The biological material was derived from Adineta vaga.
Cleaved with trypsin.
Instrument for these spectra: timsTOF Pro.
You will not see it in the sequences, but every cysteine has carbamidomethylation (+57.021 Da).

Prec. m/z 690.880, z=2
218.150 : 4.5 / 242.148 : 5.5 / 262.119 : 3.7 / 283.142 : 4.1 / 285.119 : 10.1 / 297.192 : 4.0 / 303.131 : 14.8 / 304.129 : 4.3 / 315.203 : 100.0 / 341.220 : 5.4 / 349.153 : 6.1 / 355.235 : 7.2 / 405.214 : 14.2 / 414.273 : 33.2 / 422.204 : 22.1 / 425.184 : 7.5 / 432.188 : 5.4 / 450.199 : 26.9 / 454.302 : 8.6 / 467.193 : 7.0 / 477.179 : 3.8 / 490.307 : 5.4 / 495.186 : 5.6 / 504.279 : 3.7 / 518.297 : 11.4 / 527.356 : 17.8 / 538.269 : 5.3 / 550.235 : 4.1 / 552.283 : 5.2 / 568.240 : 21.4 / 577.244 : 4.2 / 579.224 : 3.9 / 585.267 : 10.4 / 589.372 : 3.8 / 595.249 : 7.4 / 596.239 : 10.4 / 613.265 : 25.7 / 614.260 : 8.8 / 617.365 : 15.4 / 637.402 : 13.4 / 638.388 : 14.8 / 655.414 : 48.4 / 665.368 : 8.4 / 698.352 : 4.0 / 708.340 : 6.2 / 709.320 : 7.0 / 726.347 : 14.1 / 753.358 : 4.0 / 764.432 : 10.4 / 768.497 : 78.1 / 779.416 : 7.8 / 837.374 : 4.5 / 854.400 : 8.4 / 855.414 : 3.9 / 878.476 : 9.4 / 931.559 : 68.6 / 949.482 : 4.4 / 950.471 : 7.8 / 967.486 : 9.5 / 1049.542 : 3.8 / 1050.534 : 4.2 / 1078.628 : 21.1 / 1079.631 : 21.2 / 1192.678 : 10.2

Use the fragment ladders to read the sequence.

The neutral mass calculated from the precursor m/z 690.880 and charge 2+ is 1379.745 Da.

The y ladder begins at 19.018 (water plus a proton) and is read from the C-terminus:
y2 218.150: +199.132 = a gap that could be A + K
y3 315.203: +97.053 = P
y4 414.273: +99.070 = V
y5 527.356: +113.083 = L/I
y6 655.414: +128.058 = Q
y7 768.497: +113.083 = L/I
y8 931.559: +163.062 = Y
y9 1078.628: +147.069 = F
y10 1192.678: +114.050 = N
The whole peptide (MH+) lies 188.07 above the last y ion, matching a gap that could be G + M, or S + T

Start at 1.007 (a proton) and follow the b series from the N-terminus:
b 303.131: +302.124 = a gap (residues unknown)
b 450.199: +147.068 = F
b 613.265: +163.066 = Y
b 726.347: +113.082 = L/I
b 854.400: +128.053 = Q
b 967.486: +113.086 = L/I

From these steps alone: {188.07}NFYLQLVP{199.132}. L = Leu or Ile.

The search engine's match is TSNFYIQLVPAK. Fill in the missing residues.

188.07 = TS (calculated 188.080)
199.132 = AK (calculated 199.132)
The whole peptide comes to 1379.745 Da, against 1379.745 measured.

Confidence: 99%
Ions assigned:
218.15,y2
315.20,y3
414.27,y4
527.36,y5
655.41,y6
768.50,y7
931.56,y8
1078.63,y9
1192.68,y10
303.13,b3
450.20,b4
613.27,b5
726.35,b6
854.40,b7
967.49,b8
297.19,y3-H2O
638.39,y6-NH3
285.12,b3-H2O
432.19,b4-H2O
595.25,b5-H2O
596.24,b5-NH3
708.34,b6-H2O
709.32,b6-NH3
837.37,b7-NH3
949.48,b8-H2O
950.47,b8-NH3
1049.54,b9-NH3
422.20,a4
585.27,a5
698.35,a6
242.15,internal IQ
262.12,internal NF
341.22,internal QLV
349.15,internal SNF
355.24,internal IQL
405.21,internal YIQ
425.18,internal NFY
454.30,internal IQLV
518.30,internal YIQL
538.27,internal NFYI
552.28,internal FYIQ
1079.63,y9 13C